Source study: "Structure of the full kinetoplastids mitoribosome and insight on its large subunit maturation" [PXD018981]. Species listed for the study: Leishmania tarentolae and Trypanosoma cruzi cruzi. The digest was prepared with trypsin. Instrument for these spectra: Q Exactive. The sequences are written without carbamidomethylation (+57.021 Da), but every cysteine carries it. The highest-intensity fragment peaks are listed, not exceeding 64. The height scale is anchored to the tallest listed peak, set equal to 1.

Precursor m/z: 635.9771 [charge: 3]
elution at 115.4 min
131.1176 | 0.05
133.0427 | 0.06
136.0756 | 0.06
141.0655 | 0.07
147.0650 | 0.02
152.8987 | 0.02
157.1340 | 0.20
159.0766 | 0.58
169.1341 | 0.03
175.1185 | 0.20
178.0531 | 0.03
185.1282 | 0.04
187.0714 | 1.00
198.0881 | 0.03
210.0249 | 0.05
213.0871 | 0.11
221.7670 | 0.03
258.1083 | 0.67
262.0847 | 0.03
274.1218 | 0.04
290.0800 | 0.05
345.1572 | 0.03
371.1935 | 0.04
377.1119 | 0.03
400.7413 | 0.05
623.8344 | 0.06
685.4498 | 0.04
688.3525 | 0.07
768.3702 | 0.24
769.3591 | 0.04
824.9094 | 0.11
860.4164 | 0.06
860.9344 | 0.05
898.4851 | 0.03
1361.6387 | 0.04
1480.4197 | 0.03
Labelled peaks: {"y1 +R": 175.1185, "y5": 685.4498, "y6++ +D": 400.7413, "y10++": 623.8344, "y11++ +E": 688.3525, "y12++ +C": 768.3702, "y13++ +L": 824.9094, "b2 +DA": 187.0714, "b3 +A": 258.1083, "b4 +L": 371.1935, "y7-NH3": 898.4851, "a2": 159.0766, "AL-CO internal": 157.1340, "AL internal": 185.1282, "CE-CO internal": 262.0847, "LC internal": 274.1218, "CE internal": 290.0800, "ALC internal": 345.1572, "CES internal": 377.1119, "Imm-C(cam)": 133.0427}
Top candidate: DAALCESMLDDRQLLR (confidence 0.99)
Mods: only the fixed ones; Precursor mass error: +0.5 ppm; Cleavages seen: 8 of 15; Protein match: Uncharacterized protein (LtaPh_2706400, A0A640KK59); Protein positions: 414-429; Order not shown by the fragments: D1-A2, S7-D10, R12-L15